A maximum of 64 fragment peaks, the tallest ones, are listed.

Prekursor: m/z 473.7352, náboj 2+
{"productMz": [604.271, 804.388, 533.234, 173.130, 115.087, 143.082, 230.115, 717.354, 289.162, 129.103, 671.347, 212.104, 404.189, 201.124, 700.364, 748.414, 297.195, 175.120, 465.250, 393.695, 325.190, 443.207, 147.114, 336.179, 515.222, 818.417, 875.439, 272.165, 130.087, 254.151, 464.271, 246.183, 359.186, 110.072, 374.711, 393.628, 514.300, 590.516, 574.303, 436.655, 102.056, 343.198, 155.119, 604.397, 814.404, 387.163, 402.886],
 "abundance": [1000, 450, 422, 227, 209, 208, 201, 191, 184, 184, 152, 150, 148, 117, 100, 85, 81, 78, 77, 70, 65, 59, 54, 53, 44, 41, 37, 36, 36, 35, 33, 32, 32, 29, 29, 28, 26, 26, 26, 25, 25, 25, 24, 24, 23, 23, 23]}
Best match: AASLAEDGGR
Confidence in the match: 99%
PTMs: none
Monoisotopic mass: 945.4516 Da
Precursor mass error: +4.5 ppm
Intensity explained: 74%
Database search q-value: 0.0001
Order not fixed by the main ion series: none
Fragment annotation: 102.056 imm. E, 115.087 a2, 143.082 b2, 173.130 internal SL-CO, 175.120 y1, 201.124 internal SL, 212.104 b3-H2O, 230.115 b3, 289.162 y3, 325.190 b4-H2O, 343.198 b4, 359.186 y7++, 387.163 y4-NH3, 393.695 y8-H2O++, 404.189 y4, 515.222 y5-H2O, 533.234 y5, 604.271 y6, 717.354 y7, 804.388 y8

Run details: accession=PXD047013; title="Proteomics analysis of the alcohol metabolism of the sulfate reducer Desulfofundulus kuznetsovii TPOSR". Organism of origin: Desulfofundulus sp. TPOSR. The sample: strain: TPOSR (DSM 110707); genome: GCF_011393055.1; material: cells; treatment: lactate (20 mM) as electron donor; time: mid-exponential phase. Proteins were cut into peptides with trypsin. Measured on Orbitrap Exploris 480 (HCD).